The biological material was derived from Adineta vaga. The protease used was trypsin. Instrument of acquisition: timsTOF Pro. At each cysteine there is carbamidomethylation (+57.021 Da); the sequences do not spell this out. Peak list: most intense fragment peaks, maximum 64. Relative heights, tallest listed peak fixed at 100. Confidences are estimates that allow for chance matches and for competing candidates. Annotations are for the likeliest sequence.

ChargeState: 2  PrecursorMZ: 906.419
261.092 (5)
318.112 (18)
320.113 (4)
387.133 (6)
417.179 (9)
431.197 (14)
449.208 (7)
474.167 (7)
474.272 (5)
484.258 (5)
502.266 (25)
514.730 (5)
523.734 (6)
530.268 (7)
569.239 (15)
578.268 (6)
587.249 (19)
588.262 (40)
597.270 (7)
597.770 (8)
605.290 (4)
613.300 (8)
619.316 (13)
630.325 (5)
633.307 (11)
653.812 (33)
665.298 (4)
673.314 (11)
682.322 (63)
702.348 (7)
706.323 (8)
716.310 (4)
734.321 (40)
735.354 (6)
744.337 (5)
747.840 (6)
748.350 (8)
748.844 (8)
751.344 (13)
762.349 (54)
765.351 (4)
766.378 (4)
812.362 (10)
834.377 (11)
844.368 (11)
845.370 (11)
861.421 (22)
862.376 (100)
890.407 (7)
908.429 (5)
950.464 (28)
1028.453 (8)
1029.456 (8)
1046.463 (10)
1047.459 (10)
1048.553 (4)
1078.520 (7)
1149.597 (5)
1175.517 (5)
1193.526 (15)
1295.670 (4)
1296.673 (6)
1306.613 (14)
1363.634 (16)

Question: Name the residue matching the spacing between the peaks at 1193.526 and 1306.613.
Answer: Taking the difference yields 113.087, in agreement with leucine or isoleucine (L/I), residue mass 113.084.

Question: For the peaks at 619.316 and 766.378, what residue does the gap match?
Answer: Taking the difference yields 147.062, in agreement with phenylalanine (F), residue mass 147.068.

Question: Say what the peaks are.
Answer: y4 (449.208) | y6 +LG (619.316) | y7 +F (766.378) | y9 +PS (950.464) | y10 +Q (1078.520) | b3 +CPE (387.133) | b4 +S (474.167) | b5 +L (587.249) | b6 +F (734.321) | b7 +Q (862.376) | b9 +PS (1046.463) | b10 +F (1193.526) | b11 +L (1306.613) | b12 +G (1363.634) | y4-H2O (431.197) | b5-H2O (569.239) | b6-H2O (716.310) | b7-H2O (844.368) | b9-H2O (1028.453) | b10-H2O (1175.517) | a6 (706.323) | a7 (834.377) | int(ME) (261.092) | int(GME) (318.112) | int(GMEV) (417.179) | int(PSFLG) (502.266) | int(PSFLGM) (633.307) | int(PESLFQ) (702.348) | b7-H2O iso1 (845.370) | b9-H2O iso1 (1029.456) | b9 iso1 (1047.459)

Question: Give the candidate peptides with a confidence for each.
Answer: CPESLFQPSFLGMEVA, probability 0.99